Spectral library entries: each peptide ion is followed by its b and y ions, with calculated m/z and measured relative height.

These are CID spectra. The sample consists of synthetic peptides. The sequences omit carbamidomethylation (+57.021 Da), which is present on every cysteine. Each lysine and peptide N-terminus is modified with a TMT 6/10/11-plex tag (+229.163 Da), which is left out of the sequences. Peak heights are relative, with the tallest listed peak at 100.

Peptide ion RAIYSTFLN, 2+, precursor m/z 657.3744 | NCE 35
246.145:2.0 = y2|367.232:2.0 = b4^2|386.271:2.0 = b1|393.213:1.0 = y3|410.748:2.0 = b5^2|
457.308:2.0 = b2|461.271:9.0 = b6^2|534.806:72.0 = b7^2|570.393:4.0 = b3|581.293:2.0 = y5|
591.348:100.0 = b8^2|733.456:5.0 = b4|744.356:2.0 = y6|820.488:4.0 = b5|921.536:5.0 = b6|
1068.604:16.0 = b7|1181.688:6.0 = b8

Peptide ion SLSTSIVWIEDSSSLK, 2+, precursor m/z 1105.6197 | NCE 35
317.202:1.0 = b1|376.276:48.0 = y1|430.286:7.0 = b2|489.360:17.0 = y2|517.318:10.0 = b3|
554.308:2.0 = y8^2|576.392:7.0 = y3|618.366:22.0 = b4|647.348:3.0 = y9^2|663.424:14.0 = y4|
696.882:7.0 = y10^2|705.398:37.0 = b5|750.456:68.0 = y5|753.424:7.0 = y11^2|796.940:4.0 = y12^2|
818.482:68.0 = b6|847.464:8.0 = y13^2|865.483:49.0 = y6|890.980:5.0 = y14^2|917.551:88.0 = b7|
947.522:11.0 = y15^2|994.525:52.0 = y7|1216.714:34.0 = b9|1293.689:100.0 = y9|1345.756:16.0 = b10|
1392.757:59.0 = y10|1460.783:48.0 = b11|1505.841:8.0 = y11|1592.873:11.0 = y12|1634.848:3.0 = b13|
1693.921:5.0 = y13|1721.880:5.0 = b14|1780.953:7.0 = y14|1834.964:10.0 = b15|1894.037:1.0 = y15

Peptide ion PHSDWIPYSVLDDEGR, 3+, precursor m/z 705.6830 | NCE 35
232.140:3.0 = y2|333.674:8.0 = b4^2|361.183:9.0 = y3|402.198:1.0 = y7^2|426.714:46.0 = b5^2|
464.282:3.0 = b2|476.210:14.0 = y4|483.256:40.0 = b6^2|527.246:4.0 = y9^2|531.782:7.0 = b7^2|
551.314:3.0 = b3|575.772:99.0 = y10^2|591.237:23.0 = y5|613.314:14.0 = b8^2|632.314:6.0 = y11^2|
656.830:13.0 = b9^2|666.341:22.0 = b4|725.354:2.0 = y12^2|762.906:12.0 = b11^2|782.868:3.0 = y13^2|
803.389:14.0 = y7|820.420:11.0 = b12^2|826.384:2.0 = y14^2|852.420:14.0 = b5|877.933:4.0 = b13^2|
890.421:22.0 = y8|894.913:2.0 = y15^2|942.454:2.0 = b14^2|965.504:100.0 = b6|970.965:7.0 = b15^2|
1053.485:7.0 = y9|1150.537:58.0 = y10

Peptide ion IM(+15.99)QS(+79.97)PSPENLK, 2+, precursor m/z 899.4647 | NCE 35
343.254:5.0 = b1|376.276:17.0 = y1|489.360:6.0 = y2|490.290:7.0 = b2|507.295:1.0 = y7^2|
603.403:11.0 = y3|618.348:5.0 = b3|654.824:1.0 = y9^2|728.341:3.0 = y10^2|732.445:3.0 = y4|
785.347:10.0 = b4|829.498:34.0 = y5|882.399:13.0 = b5|969.431:1.0 = b6|1013.583:100.0 = y7|
1066.484:1.0 = b7|1180.581:3.0 = y8|1195.527:7.0 = b8|1309.570:2.0 = b9|1422.654:5.0 = b10|
1455.675:3.0 = y10

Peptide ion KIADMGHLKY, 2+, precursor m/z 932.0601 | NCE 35
489.276:2.0 = y6^2|537.823:2.0 = b6^2|539.339:25.0 = y2|587.428:23.0 = b1|606.352:4.0 = b7^2|
652.423:16.0 = y3|662.894:2.0 = b8^2|700.512:11.0 = b2|771.549:11.0 = b3|789.482:12.0 = y4|
841.523:53.0 = b9^2|846.503:14.0 = y5|886.576:100.0 = b4|977.544:78.0 = y6|1017.617:8.0 = b5|
1074.638:9.0 = b6|1092.571:9.0 = y7|1163.608:14.0 = y8|1211.697:18.0 = b7|1276.692:15.0 = y9|
1324.781:15.0 = b8

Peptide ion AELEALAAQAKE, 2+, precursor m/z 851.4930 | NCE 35
301.207:6.0 = b1|430.250:24.0 = b2|505.318:14.0 = y2|515.808:8.0 = y8^2|543.334:21.0 = b3|
576.355:20.0 = y3|580.330:28.0 = y9^2|636.872:3.0 = y10^2|672.377:56.0 = b4|701.393:2.0 = y11^2|
704.414:17.0 = y4|743.414:55.0 = b5|775.451:34.0 = y5|777.966:100.0 = b11^2|856.498:23.0 = b6|
927.535:35.0 = b7|959.572:20.0 = y7|998.572:18.0 = b8|1030.609:28.0 = y8|1126.631:12.0 = b9|
1159.652:37.0 = y9|1197.668:8.0 = b10|1272.736:13.0 = y10|1401.779:7.0 = y11

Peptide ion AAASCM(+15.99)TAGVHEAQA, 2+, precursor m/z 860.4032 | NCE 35
301.207:1.1 = b1|372.244:2.3 = b2|443.282:2.3 = b3|530.314:2.3 = b4|555.252:19.5 = y5|
651.810:24.1 = b11^2|654.321:2.3 = y6|690.344:3.4 = b5|711.342:8.0 = y7|716.332:64.4 = b12^2|
751.850:62.1 = b13^2|782.379:6.9 = y8|815.879:100.0 = b14^2|837.380:4.6 = b6|883.427:2.3 = y9|
938.427:3.4 = b7|1009.464:6.9 = b8|1030.462:2.3 = y10|1066.486:13.8 = b9|1165.554:21.8 = b10|
1277.525:2.3 = y12|1302.613:4.6 = b11|1419.599:2.3 = y14

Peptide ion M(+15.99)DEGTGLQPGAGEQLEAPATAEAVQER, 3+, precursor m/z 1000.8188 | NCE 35
304.162:1.0 = y2|377.206:2.0 = b1|432.220:8.0 = y3|492.233:1.0 = b2|531.289:6.0 = y4|
536.275:7.0 = y10^2|571.794:4.0 = y11^2|602.326:9.0 = y5|621.275:3.0 = b3|636.315:2.0 = y12^2|
678.297:3.0 = b4|692.857:3.0 = y13^2|731.368:10.0 = y6|756.886:4.0 = y14^2|779.344:6.0 = b5|
802.405:13.0 = y7|821.408:3.0 = y15^2|836.366:4.0 = b6|849.918:5.0 = y16^2|885.437:5.0 = y17^2|
903.453:9.0 = y8|913.948:6.0 = y18^2|949.450:22.0 = b7|962.474:85.0 = y19^2|974.490:6.0 = y9|
1026.503:10.0 = y20^2|1071.543:65.0 = y10|1077.508:100.0 = b8|1083.045:2.0 = y21^2|1111.556:3.0 = y22^2|
1142.580:32.0 = y11|1162.080:2.0 = y23^2|1174.561:1.0 = b9|1190.591:4.0 = y24^2|1231.583:3.0 = b10|
1255.112:2.0 = y25^2|1271.623:15.0 = y12|1302.620:11.0 = b11|1312.625:3.0 = y26^2|1359.641:2.0 = b12|
1384.707:4.0 = y13|1488.684:4.0 = b13|1512.765:2.0 = y14|1616.742:3.0 = b14|1698.829:1.0 = y16|
1729.826:1.0 = b15|1858.869:4.0 = b16|1929.906:7.0 = b17

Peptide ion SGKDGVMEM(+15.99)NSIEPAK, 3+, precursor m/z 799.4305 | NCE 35
376.276:18.5 = y1|423.758:66.7 = b4^2|447.313:7.4 = y2|501.803:7.4 = b6^2|544.366:96.3 = y3|
567.805:7.4 = y8^2|631.844:18.5 = b8^2|632.326:11.1 = y9^2|673.408:48.1 = y4|705.362:11.1 = b9^2|
747.381:7.4 = y11^2|762.384:22.2 = b10^2|775.891:3.7 = y12^2|786.492:22.2 = y5|805.900:14.8 = b11^2|
846.509:14.8 = b4|862.442:25.9 = b12^2|873.524:11.1 = y6|926.963:100.0 = b13^2|987.567:11.1 = y7|
1002.598:7.4 = b6|1011.008:7.4 = b15^2|1012.034:3.7 = y14^2|1040.545:11.1 = y15^2|1133.639:7.4 = b7|
1134.603:7.4 = y8|1262.682:3.7 = b8|1550.776:7.4 = y12

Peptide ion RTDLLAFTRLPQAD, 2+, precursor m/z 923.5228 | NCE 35
386.271:6.0 = b1|400.717:1.0 = y7^2|430.193:6.0 = y4|487.319:3.0 = b2|523.813:2.0 = b7^2|
543.277:5.0 = y5|566.311:1.0 = y10^2|574.337:1.0 = b8^2|602.346:61.0 = b3|622.854:4.0 = y11^2|
652.388:32.0 = b9^2|680.367:2.0 = y12^2|699.378:9.0 = y6|708.930:17.0 = b10^2|715.430:14.0 = b4|
730.891:2.0 = y13^2|757.456:10.0 = b11^2|800.426:18.0 = y7|821.486:35.0 = b12^2|828.514:10.0 = b5|
857.004:100.0 = b13^2|899.551:13.0 = b6|947.495:5.0 = y8|1018.532:9.0 = y9|1046.620:6.0 = b7|
1131.616:7.0 = y10|1147.667:4.0 = b8|1244.700:64.0 = y11|1303.768:3.0 = b9|1359.727:4.0 = y12|
1416.852:2.0 = b10|1460.774:7.0 = y13|1513.905:1.0 = b11